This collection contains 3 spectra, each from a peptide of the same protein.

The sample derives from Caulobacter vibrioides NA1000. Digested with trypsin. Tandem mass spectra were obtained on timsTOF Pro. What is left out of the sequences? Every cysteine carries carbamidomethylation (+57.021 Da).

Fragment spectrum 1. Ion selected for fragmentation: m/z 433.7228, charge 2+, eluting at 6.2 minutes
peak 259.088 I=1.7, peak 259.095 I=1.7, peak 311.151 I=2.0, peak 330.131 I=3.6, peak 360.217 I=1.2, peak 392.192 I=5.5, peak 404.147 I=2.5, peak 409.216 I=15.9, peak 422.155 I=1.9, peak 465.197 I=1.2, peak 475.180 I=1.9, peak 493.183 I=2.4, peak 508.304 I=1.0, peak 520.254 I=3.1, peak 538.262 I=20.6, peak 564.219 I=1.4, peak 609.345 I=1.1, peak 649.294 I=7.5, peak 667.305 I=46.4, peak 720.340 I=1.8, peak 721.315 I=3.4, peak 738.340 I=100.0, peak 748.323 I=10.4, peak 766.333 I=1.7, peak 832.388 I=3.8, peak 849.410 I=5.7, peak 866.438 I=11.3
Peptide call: KAEEYAR
Chance of being right: 99%
Assigned peaks: 409.216 = y_3 +YAR, 538.262 = y_4 +E, 667.305 = y_5 +E, 738.340 = y_6 +A, 311.151 = b_5^2, 392.192 = y_3-NH3, 520.254 = y_4-H2O, 649.294 = y_5-H2O, 721.315 = y_6-NH3, 866.438 = precursor, 330.131 = internal-AEE, 404.147 = internal-EEY-H2O, 422.155 = internal-EEY

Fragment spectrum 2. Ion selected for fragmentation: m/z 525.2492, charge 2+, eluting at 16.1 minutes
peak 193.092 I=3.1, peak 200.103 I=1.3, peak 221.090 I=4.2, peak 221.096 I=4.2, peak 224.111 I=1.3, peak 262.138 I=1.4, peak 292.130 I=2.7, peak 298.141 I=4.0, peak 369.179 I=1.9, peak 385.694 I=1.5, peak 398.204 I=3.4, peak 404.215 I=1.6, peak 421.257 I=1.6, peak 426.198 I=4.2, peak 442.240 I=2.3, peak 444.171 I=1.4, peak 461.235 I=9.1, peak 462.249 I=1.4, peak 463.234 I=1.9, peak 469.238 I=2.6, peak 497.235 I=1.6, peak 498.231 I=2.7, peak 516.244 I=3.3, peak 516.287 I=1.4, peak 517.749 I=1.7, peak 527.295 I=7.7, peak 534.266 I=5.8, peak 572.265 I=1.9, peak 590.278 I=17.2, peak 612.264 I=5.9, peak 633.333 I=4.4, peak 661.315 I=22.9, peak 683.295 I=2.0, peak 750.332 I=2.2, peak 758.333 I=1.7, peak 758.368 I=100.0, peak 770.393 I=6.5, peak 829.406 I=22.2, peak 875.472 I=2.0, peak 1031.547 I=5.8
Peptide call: GYAPAEGAADK
Chance of being right: 99%
Assigned peaks: 262.138 = y_2 +DK, 404.215 = y_4 +AA, 461.235 = y_5 +G, 590.278 = y_6 +E, 661.315 = y_7 +A, 758.368 = y_8 +P, 829.406 = y_9 +A, 221.090 = b_2 +GY, 292.130 = b_3 +A, 572.265 = y_6-H2O, 516.244 = precursor-H2O^2, 200.103 = internal-GAA, 298.141 = internal-PAE, 369.179 = internal-APAE, 426.198 = internal-PAEGA, 497.235 = internal-PAEGAA

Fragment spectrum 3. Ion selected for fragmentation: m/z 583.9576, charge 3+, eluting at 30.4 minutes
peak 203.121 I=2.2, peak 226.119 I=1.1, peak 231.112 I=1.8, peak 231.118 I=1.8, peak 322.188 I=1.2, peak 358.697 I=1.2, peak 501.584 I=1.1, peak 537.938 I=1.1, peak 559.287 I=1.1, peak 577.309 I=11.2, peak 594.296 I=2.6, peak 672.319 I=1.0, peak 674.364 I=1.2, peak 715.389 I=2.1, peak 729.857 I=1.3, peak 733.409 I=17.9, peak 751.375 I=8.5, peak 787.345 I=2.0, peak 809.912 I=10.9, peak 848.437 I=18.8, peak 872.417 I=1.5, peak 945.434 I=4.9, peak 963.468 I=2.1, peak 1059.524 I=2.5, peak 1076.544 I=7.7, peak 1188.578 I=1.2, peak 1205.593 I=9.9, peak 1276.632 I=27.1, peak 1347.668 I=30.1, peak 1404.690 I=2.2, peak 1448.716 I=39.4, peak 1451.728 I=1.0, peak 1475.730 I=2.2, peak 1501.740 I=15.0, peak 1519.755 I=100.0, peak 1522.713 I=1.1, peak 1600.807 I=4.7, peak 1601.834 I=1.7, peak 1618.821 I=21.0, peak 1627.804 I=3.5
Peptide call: MVATAAEIDDRPSAFR
Chance of being right: 99%
Assigned peaks: 322.188 = y_2 +FR, 577.309 = y_5 +PSA, 733.409 = y_6 +R, 848.437 = y_7 +D, 963.468 = y_8 +D, 1076.544 = y_9 +I, 1205.593 = y_10 +E, 1276.632 = y_11 +A, 1347.668 = y_12 +A, 1448.716 = y_13 +T, 1519.755 = y_14 +A, 1618.821 = y_15 +V, 809.912 = y_15^2, 231.118 = b_2 +MV, 358.697 = y_6-NH3^2, 1059.524 = y_9-NH3, 1188.578 = y_10-NH3, 594.296 = y_10-H2O^2, 1501.740 = y_14-H2O, 751.375 = y_14-H2O^2, 1600.807 = y_15-H2O, 203.121 = a_2

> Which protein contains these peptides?
1-deoxy-D-xylulose-5-phosphate synthase (dxs, B8GXC4).

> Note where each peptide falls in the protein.
KAEEYAR (226-232), GYAPAEGAADK (286-296), MVATAAEIDDRPSAFR (459-474).

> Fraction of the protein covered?
A total of 34 of 640 residues (5%).